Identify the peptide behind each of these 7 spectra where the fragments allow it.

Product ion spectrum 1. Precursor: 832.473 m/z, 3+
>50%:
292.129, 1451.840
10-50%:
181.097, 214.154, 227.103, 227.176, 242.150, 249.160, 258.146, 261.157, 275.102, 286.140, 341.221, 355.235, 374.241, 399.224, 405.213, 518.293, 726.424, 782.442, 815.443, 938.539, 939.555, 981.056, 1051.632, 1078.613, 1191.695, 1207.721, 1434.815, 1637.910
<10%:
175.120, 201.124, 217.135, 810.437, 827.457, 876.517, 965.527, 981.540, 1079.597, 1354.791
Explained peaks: [(201.124, "int(IS)"), (214.154, "int(QL-CO)"), (227.176, "int(LL)"), (242.150, "int(QL)"), (258.146, "int(VE[Carbamidomethyl]-CO)"), (261.157, "y(2)"), (275.102, "b(2)-NH3"), (286.140, "int(VE[Carbamidomethyl])"), (292.129, "b(2)"), (341.221, "int(QLV)"), (355.235, "int(QLL)"), (374.241, "y(3)"), (399.224, "int(LVE[Carbamidomethyl])"), (405.213, "b(3)"), (518.293, "b(4)"), (726.424, "y(13)²⁺"), (938.539, "y(8)"), (981.056, "y(17)-NH3²⁺"), (1051.632, "y(9)"), (1207.721, "y(11)"), (1354.791, "y(12)"), (1434.815, "y(13)-NH3"), (1451.840, "y(13)"), (1637.910, "y(14)")]
Likeliest peptide: YQLLQLVE[Carbamidomethyl]PFGVISNHLILNK - 90%

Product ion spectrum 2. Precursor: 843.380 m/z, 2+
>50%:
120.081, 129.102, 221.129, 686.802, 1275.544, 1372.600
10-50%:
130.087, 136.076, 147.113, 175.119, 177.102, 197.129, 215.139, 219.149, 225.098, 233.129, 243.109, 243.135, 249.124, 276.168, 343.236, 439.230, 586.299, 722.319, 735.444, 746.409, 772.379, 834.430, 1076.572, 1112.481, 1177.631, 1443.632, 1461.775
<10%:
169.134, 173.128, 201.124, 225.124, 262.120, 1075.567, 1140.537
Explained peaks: [(120.081, "immonium F"), (136.076, "immonium Y"), (175.119, "y(1)"), (215.139, "a(2)"), (225.124, "b(2)-H2O"), (243.135, "b(2)"), (276.168, "y(2)"), (439.230, "y(3)"), (586.299, "y(4)"), (686.802, "y(10)²⁺"), (722.319, "y(11)²⁺"), (772.379, "y(5)"), (1112.481, "y(8)"), (1275.544, "y(9)"), (1372.600, "y(10)"), (1443.632, "y(11)")]
Likeliest peptide: ELAPYD[Dehydrated]ENWFYTR - 65%; alternatively ELAPYDE[Dehydrated]NWFYTR - 25%
These differ only in where the modification sits.

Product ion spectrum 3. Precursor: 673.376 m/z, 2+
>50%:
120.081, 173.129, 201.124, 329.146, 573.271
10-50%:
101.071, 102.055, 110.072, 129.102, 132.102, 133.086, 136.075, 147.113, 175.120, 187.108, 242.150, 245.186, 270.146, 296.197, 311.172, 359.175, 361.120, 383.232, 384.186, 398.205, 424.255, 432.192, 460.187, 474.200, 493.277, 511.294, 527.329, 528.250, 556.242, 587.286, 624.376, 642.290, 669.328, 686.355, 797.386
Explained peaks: [(101.071, "immonium Q"), (132.102, "y(1)"), (187.108, "a(2)"), (245.186, "y(2)"), (329.146, "b(3)"), (359.175, "int(NMI)"), (361.120, "int(DNM)"), (432.192, "a(4)"), (460.187, "b(4)"), (474.200, "int(DNMI)"), (556.242, "b(5)-NH3"), (573.271, "b(5)"), (669.328, "b(6)-NH3"), (686.355, "b(6)"), (797.386, "b(7)-NH3")]
Likeliest peptide: VDNMIIQSISLL - 99%

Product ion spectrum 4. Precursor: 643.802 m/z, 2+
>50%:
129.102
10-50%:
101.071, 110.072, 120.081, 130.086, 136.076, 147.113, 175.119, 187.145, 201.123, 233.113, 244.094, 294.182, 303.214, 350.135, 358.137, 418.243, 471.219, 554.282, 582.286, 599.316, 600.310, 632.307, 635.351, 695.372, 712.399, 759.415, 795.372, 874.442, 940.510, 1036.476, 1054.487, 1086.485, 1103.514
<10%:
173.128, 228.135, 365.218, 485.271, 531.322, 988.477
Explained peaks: [(136.076, "immonium Y"), (233.113, "y(2)"), (485.271, "b(5)"), (632.307, "b(6)"), (795.372, "b(7)"), (1036.476, "b(10)-H2O"), (1054.487, "b(10)")]
Likeliest peptide: KGADIM[Oxidation]YTGTVD - 85%

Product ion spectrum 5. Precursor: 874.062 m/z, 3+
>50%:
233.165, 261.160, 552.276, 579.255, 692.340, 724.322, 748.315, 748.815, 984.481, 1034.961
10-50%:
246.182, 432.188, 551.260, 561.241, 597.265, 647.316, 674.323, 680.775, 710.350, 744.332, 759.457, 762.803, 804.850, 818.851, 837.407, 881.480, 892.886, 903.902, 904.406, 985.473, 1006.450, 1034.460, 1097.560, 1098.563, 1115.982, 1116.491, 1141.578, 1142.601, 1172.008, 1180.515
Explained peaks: [(233.165, "a(2)"), (261.160, "b(2)"), (552.276, "y(4)"), (724.322, "y(6)"), (744.332, "y(19)³⁺"), (837.407, "y(7)"), (903.902, "y(15)²⁺"), (904.406, "y(15)²⁺+i"), (984.481, "y(8)"), (1034.460, "y(18)²⁺"), (1034.961, "y(18)²⁺+i"), (1097.560, "y(9)"), (1098.563, "y(9)+i"), (1115.982, "y(19)²⁺"), (1116.491, "y(19)²⁺+i"), (1172.008, "y(20)-NH3²⁺"), (1180.515, "y(20)²⁺")]
Likeliest peptide: LFEYGGFPPEANYLFLGDYVDR with a calcium ion in place of two protons (+37.947 Da); the site is not settled - 40%

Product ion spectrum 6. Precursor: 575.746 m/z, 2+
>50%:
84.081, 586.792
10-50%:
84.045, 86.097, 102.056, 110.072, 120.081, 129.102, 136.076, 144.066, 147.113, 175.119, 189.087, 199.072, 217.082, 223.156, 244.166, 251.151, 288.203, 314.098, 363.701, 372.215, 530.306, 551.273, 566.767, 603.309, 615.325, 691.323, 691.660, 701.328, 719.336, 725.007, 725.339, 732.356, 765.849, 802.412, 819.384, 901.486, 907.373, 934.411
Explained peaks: [(84.045, "immonium E-H2O"), (86.097, "immonium L/I"), (102.056, "immonium E"), (175.119, "y(1)"), (189.087, "a(2)"), (199.072, "b(2)-H2O"), (217.082, "b(2)"), (288.203, "y(2)"), (314.098, "b(3)-H2O"), (603.309, "y(4)"), (732.356, "y(5)"), (819.384, "y(6)"), (934.411, "y(7)")]
Likeliest peptide: DTDSEE[Carbamidomethyl]EIR - 40%; alternatively DTDSEEE[Carbamidomethyl]IR - 35%
These differ only in where the modification sits.

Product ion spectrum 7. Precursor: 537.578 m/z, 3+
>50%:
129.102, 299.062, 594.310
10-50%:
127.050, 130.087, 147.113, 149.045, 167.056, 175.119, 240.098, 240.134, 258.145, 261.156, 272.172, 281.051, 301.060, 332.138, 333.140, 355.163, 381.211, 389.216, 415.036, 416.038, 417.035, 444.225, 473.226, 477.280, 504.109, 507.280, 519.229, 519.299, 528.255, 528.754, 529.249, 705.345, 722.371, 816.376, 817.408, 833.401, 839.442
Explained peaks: [(129.102, "y(1)-H2O"), (130.087, "y(1)-NH3"), (147.113, "y(1)"), (507.280, "y(5)"), (594.310, "y(6)"), (705.345, "y(7)-NH3"), (722.371, "y(7)"), (833.401, "y(8)-H2O")]
Likeliest peptide: [Carbamidomethyl]-NDKSEEEQSSSSVK - 15%; alternatively NDKSEE[Carbamidomethyl]EQSSSSVK - 5%; alternatively NDKSE[Carbamidomethyl]EEQSSSSVK - 5%
These differ only in where the modification sits.

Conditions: Sampled organism(s): Homo sapiens. Experimental condition: material: cells; extract: anti-Flag immunoprecipitation. The proteins underwent trypsin digestion. Data were collected with HCD fragmentation on Q Exactive HF.